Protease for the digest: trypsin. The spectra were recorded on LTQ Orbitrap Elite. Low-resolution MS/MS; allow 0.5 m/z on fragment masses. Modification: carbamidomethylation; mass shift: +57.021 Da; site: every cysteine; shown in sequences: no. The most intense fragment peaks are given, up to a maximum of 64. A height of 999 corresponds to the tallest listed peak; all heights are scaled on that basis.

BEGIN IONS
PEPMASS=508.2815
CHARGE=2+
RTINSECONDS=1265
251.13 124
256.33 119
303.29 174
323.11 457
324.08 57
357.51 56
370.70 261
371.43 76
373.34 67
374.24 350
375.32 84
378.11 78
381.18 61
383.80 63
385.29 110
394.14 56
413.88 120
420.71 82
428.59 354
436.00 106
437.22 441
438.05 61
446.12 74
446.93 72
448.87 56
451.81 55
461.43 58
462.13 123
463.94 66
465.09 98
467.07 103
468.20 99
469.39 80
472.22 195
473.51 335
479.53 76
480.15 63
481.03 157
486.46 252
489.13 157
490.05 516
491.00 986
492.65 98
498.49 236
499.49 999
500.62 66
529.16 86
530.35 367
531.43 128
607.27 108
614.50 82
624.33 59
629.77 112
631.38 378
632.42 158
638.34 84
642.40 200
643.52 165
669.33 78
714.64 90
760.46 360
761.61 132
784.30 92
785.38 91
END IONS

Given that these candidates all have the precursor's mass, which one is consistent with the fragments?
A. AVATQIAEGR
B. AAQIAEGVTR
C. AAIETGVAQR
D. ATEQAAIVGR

Answer: C, AAIETGVAQR.

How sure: 0.99
Identified fragments:
499.49 prec-H2O^2+
437.22 y8^2+
631.38 y6
530.35 y5
760.46 y7
374.24 y3
642.40 b7
303.29 y2
632.42 y6 M+1
761.61 y7 M+1
531.43 y5 M+1
256.33 b3
385.29 b4
375.32 y3 M+1
624.33 b7-H2O